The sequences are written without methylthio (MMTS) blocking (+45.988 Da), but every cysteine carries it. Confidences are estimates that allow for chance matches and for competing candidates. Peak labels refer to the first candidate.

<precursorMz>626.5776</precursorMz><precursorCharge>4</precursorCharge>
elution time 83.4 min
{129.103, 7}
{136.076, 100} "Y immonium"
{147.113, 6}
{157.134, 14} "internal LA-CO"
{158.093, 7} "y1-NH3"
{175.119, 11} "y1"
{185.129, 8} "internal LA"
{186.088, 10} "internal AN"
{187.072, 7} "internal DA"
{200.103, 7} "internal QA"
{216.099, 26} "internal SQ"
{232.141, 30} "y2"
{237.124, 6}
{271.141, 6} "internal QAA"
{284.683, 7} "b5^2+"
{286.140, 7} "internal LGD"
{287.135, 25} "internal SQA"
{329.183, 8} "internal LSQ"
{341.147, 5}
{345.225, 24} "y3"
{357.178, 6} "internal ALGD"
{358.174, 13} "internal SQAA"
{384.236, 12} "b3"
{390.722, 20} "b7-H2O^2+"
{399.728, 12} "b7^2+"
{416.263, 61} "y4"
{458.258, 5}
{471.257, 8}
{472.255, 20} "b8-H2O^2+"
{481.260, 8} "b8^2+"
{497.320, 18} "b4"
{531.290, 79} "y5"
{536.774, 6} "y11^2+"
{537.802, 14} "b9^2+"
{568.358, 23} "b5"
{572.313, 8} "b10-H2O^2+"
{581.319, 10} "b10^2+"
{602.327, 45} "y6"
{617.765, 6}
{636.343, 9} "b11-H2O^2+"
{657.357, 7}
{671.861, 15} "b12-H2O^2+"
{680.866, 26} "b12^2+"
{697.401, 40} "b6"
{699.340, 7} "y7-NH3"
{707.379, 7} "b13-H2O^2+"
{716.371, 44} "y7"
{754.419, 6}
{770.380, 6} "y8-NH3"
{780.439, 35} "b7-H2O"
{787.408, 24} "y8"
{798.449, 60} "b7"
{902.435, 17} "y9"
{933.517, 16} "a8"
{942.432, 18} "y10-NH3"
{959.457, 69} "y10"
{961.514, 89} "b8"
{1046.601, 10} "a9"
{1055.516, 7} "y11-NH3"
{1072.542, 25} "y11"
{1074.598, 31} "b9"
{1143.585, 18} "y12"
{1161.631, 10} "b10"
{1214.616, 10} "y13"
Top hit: RVQLAETYLSQAALGDANADAIGR
Probability correct: 99%
Molecular formula: C106H175N33O37
Calculated mass: 2502.2827 Da
Precursor error: -0.5 ppm
Explained intensity: 96%
Backbone bonds with an ion: 21 of 23

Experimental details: This sample is of Arabidopsis thaliana origin. Sample conditions: strain: Col-0; material: seedlings, 7-day-old; extract: streptavidin pull-down of biotinylated proteins, on-bead trypsin digest. The enzyme used for digestion was trypsin. Instrument = Orbitrap Exploris 480; fragmentation = HCD.